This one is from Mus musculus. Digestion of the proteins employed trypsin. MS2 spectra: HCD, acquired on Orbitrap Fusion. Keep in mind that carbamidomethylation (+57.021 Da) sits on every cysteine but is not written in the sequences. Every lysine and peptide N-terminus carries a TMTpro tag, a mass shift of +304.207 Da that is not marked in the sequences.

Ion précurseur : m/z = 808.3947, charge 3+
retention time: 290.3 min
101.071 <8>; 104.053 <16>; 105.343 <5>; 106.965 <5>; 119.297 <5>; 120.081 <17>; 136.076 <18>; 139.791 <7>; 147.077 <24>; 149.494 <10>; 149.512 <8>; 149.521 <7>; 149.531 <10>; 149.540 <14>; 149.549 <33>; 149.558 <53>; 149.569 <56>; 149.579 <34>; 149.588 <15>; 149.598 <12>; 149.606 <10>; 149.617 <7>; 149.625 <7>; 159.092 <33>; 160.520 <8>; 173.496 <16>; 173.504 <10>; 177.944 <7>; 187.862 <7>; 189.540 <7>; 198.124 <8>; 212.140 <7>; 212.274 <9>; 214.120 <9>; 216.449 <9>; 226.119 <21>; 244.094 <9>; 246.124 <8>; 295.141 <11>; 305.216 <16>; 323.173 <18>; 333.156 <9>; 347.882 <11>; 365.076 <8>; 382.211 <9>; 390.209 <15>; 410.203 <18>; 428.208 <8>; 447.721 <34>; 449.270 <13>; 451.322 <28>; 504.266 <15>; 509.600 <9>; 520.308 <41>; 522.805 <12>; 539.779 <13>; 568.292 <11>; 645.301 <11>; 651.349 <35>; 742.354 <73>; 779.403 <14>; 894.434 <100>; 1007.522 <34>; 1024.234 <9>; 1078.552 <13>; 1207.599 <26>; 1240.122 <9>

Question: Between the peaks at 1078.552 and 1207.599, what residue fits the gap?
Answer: Between the peaks lies a gap of 129.047, matching glutamate (E), for which the residue mass is 129.043.

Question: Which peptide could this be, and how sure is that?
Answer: GSAMQDLAEVNNFPPQSWQ
Confidence: 99%

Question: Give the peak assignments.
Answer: 894.434: b6, 742.354: y6, 520.308: b3, 651.349: b4, 1007.522: b7, 159.092: Imm-W, 1207.599: b9, 147.077: y1, 410.203: internal PPQS, 323.173: internal PPQ, 120.081: Imm-F, 305.216: whole tag, 104.053: Imm-M, 779.403: b5, 449.270: b2, 1078.552: b8, 645.301: y5, 333.156: y2, 101.071: Imm-Q

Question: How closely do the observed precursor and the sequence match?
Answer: That is an error of +3.1 ppm, since the calculated m/z is 808.3922.

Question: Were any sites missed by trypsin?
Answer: Missed sites: 0.

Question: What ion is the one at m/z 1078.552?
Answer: m/z 1078.552 is labelled b8, which refers to the first 8 residues (GSAMQDLA), charge 1+.